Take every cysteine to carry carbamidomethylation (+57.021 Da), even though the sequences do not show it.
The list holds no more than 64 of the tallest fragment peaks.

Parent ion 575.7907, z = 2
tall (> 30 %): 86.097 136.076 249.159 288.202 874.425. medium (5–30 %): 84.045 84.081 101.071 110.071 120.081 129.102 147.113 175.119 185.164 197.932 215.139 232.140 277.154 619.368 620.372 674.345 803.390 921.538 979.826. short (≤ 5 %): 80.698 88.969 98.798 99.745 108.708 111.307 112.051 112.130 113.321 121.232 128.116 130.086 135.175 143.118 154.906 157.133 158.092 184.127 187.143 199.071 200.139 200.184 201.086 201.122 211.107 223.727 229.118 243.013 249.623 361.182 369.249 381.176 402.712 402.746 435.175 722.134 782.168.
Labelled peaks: {"y1": 175.119, "y2": 232.140, "y3": 361.182, "y6": 674.345, "y7": 803.390, "y8": 874.425, "b2": 277.154, "y1-NH3": 158.092, "a2": 249.159, "AE internal": 201.086, "imm. E-H2O": 84.045, "imm. L/I": 86.097, "imm. Y": 136.076}
Best hit: YLAEALEEGR
Reliability: almost certain, 99%
Other possibilities: -
Mods: none
Monoisotopic mass: 1149.5666 Da
Mass error: +0.2 ppm
Explained intensity: 57%
Backbone bonds with an ion: 6 of 9
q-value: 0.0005
Protein: Putative ran gtpase-activating protein (G4VD08)
Observed mass: 1149.567 Da
Order taken from the database: Y1-L2, A5-E7

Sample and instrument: The biological source of the sample is Schistosoma mansoni. Recorded for this sample: material: esophageal fragment of adult worm; time: adult, 45 days after mouse infection. The protease here was trypsin. Which instrument? Q Exactive HF.